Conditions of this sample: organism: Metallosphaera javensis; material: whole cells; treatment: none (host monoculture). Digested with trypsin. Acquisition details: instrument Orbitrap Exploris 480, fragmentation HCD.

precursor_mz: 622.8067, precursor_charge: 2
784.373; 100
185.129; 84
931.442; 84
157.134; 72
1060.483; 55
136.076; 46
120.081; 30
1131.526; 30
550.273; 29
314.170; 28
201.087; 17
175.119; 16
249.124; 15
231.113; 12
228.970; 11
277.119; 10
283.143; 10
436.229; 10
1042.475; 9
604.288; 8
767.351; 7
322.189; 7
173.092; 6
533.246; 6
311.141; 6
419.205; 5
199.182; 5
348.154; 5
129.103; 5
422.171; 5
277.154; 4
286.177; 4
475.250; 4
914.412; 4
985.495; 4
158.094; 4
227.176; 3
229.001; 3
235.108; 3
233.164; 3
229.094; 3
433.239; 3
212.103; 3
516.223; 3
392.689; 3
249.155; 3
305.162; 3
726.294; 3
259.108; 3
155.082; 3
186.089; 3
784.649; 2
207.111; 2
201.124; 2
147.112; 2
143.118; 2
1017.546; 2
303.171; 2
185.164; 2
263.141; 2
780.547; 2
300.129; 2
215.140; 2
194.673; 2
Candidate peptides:
- LAEFYANNFR | 0.99
Modified residues: none; Chemical formula: C58H81N15O16; Theoretical neutral mass: 1243.5986 Da; Share of listed intensity explained: 87%; Backbone bonds with an ion: 8 of 9
Explained peaks: 120.081: F immonium, 136.076: Y immonium, 157.134: a2, 158.094: y1-NH3, 173.092: AE-CO internal, 175.119: y1, 185.129: b2, 201.087: AE internal, 207.111: YA-CO internal, 229.094: NN internal, 235.108: YA internal, 249.124: EF-CO internal, 259.108: EF-H2O internal, 277.119: EF internal, 283.143: FY-CO internal, 286.177: a3, 300.129: ANN internal, 305.162: y2-NH3, 311.141: FY internal, 314.170: b3, 322.189: y2, 348.154: AEF internal, 392.689: y6²⁺, 419.205: y3-NH3, 436.229: y3, 533.246: y4-NH3, 550.273: y4, 604.288: y5-NH3, 767.351: y6-NH3, 784.373: y6, 914.412: y7-NH3, 931.442: y7, 1042.475: y8-H2O, 1060.483: y8, 1131.526: y9